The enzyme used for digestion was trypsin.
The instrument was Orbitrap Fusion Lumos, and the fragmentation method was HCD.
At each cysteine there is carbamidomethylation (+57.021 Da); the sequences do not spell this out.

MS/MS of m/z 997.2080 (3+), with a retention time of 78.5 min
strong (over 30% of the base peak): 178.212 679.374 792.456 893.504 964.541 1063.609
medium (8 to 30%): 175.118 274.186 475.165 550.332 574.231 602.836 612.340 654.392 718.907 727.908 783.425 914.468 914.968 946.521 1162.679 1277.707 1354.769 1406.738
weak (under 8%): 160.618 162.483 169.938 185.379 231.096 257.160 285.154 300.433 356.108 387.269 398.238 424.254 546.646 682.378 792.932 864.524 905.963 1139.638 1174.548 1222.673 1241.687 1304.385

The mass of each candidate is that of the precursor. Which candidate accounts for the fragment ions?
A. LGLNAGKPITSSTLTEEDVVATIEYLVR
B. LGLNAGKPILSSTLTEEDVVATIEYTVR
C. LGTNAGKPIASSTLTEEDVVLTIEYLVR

LGLNAGKPITSSTLTEEDVVATIEYLVR, candidate A. Matched b and y ions: 18 for A, 5 for B and 7 for C.

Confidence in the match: 0.99
Assigned peaks: y1 at 175.118; internal TE at 231.096; y2-NH3 at 257.160; y2 at 274.186; internal GLN at 285.154; y3 at 387.269; b4 at 398.238; b9-NH3(2+) at 424.254; internal TEED at 475.165; y4 at 550.332; b7 at 654.392; y5 at 679.374; b15-H2O(2+) at 718.907; b15(2+) at 727.908; b16-H2O(2+) at 783.425; y6 at 792.456; b9 at 864.524; y7 at 893.504; b18(2+) at 914.468; b18(2+) iso1 at 914.968; y8 at 964.541; y9 at 1063.609; b12 at 1139.638; y10 at 1162.679; b13-H2O at 1222.673; y11 at 1277.707; y12 at 1406.738